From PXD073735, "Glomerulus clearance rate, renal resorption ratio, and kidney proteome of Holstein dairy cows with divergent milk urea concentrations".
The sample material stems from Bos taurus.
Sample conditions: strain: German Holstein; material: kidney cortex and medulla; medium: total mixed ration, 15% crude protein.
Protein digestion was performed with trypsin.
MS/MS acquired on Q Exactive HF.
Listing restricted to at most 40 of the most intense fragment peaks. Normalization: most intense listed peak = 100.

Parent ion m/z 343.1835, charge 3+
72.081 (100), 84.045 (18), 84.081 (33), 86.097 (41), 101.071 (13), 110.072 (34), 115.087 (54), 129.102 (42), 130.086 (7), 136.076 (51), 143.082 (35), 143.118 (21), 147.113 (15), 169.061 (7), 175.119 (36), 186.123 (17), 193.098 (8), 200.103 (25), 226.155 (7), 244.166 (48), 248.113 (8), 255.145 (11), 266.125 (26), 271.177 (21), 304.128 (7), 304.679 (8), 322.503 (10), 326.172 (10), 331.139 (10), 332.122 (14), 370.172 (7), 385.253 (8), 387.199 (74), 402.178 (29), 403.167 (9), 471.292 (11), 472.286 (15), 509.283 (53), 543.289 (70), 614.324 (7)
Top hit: QGYAVGAHPK, probable, 90%
Theoretical neutral mass: 1026.5247 Da
Intensity explained: 52%
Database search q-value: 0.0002
Source protein: Serum amyloid P-component (APCS, Q3T004)
Protein positions: 140-149
Measured neutral mass: 1026.529 Da
Residues whose order the peaks leave open: Q1-A4, G6-H8
Ions assigned:
72.081 immonium V
84.045 immonium Q-NH3
84.081 immonium K-NH3
101.071 a(1)
110.072 immonium H
129.102 y(1)-H2O
130.086 y(1)-NH3
136.076 immonium Y
147.113 y(1)
169.061 b(2)-NH3
226.155 y(2)-H2O
244.166 y(2)
255.145 y(5) 2+
266.125 int(GAH)
304.679 y(6) 2+
331.139 b(3)-H2O
332.122 b(3)-NH3
402.178 b(4)-H2O
509.283 y(5)